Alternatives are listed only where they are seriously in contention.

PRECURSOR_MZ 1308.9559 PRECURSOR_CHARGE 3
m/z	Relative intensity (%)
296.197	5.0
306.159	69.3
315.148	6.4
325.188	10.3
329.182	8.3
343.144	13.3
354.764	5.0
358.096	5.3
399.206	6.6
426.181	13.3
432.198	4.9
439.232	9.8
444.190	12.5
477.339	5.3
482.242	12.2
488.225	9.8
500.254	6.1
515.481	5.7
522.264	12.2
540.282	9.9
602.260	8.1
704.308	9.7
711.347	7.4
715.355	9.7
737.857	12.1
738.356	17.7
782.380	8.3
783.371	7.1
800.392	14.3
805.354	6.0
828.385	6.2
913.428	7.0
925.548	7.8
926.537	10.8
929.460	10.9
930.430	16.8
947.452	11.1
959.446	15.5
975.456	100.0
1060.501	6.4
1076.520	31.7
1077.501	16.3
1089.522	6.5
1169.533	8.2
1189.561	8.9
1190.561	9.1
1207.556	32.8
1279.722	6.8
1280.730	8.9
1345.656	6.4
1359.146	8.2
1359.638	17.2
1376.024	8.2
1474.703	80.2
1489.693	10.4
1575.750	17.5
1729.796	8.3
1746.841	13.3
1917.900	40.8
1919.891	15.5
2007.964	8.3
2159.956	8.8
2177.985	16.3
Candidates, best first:
1) QTQFGGLNTPYPGGLNTPYPGGMTPGLMTPGTGELDMR isolated at M+1 50%
2) QTQFGGLNTPYPGGLN[+0.9840]TPYPGGMTPGLMTPGTGELDMR 5%
The extra dalton could be deamidation or an isotope peak.
Precursor neutral mass: 3923.846 Da (M+1 peak)
Peak annotations (top candidate):
* 306.159 = y2+
* 975.456 = y9+
* 488.225 = y9++
* 1076.520 = y10+
* 1474.703 = y14+
* 737.857 = y14++
* 1575.750 = y15+
* 1917.900 = y19+
* 959.446 = y19++
* 2177.985 = y21+
* 1089.522 = y21++
* 1359.146 = y27++
* 947.452 = b9+
* 1207.556 = b11+
* 1746.841 = b17+
* 1359.638 = y13-H2O+
* 2159.956 = y21-H2O+
* 602.260 = b6-NH3+
* 715.355 = b7-NH3+
* 828.385 = b8-H2O+
* 929.460 = b9-H2O+
* 930.430 = b9-NH3+
* 1189.561 = b11-H2O+
* 1190.561 = b11-NH3+
* 1729.796 = b17-NH3+
* 325.188 = PGGL internal
* 329.182 = LNT internal
* 343.144 = PGGM internal
* 399.206 = PGLM internal
* 439.232 = PGGLN internal
* 444.190 = PGGMT internal
* 500.254 = PGLMT internal
* 738.356 = y14++ isotope

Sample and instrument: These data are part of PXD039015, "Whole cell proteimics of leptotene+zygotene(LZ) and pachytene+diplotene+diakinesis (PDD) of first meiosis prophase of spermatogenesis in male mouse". The specimen is from Mus musculus. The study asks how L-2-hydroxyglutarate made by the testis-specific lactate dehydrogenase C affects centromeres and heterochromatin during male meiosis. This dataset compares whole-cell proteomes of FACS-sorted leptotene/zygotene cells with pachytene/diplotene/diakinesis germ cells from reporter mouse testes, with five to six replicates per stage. Peptides were generated by digestion with trypsin. These are HCD spectra acquired on Q Exactive Plus.